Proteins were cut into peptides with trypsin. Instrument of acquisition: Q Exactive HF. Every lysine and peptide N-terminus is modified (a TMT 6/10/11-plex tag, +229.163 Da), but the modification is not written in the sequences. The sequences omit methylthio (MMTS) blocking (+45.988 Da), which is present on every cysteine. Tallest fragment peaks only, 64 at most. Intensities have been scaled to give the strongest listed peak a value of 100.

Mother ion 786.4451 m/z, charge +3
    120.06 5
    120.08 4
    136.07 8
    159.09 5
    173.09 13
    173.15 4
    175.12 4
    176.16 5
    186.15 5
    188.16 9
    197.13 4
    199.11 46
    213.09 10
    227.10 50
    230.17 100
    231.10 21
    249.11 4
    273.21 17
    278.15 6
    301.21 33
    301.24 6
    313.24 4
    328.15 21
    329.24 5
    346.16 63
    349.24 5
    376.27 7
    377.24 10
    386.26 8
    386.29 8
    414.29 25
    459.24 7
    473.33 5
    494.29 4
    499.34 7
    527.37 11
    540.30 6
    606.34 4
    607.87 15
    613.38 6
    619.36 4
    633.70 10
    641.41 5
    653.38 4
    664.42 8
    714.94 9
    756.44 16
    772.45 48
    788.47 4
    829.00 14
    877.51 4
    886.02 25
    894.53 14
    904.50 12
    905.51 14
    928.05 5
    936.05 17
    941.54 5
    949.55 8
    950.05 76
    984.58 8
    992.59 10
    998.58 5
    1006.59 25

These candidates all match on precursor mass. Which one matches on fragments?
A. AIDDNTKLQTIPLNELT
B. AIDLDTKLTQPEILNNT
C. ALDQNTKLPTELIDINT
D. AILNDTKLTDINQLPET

Answer D: AILNDTKLTDINQLPET.

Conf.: almost certain, 99%
Explained peaks:
y1: 120.06
int(PE-28): 199.11
int(PE): 227.10
cleaved tag: 230.17
y2-18: 231.10
y2: 249.11
a1: 273.21
b1: 301.21
y3-18: 328.15
y3: 346.16
a2: 386.29
b2: 414.29
y4: 459.24
b3: 527.37
b7^2: 607.87
b4: 641.41
b8^2: 664.42
b9^2: 714.94
b5: 756.44
b10^2: 772.45
b11^2: 829.00
b12-17^2: 877.51
b12^2: 886.02
b13-17^2: 941.54
b13^2: 950.05
b14^2: 1006.59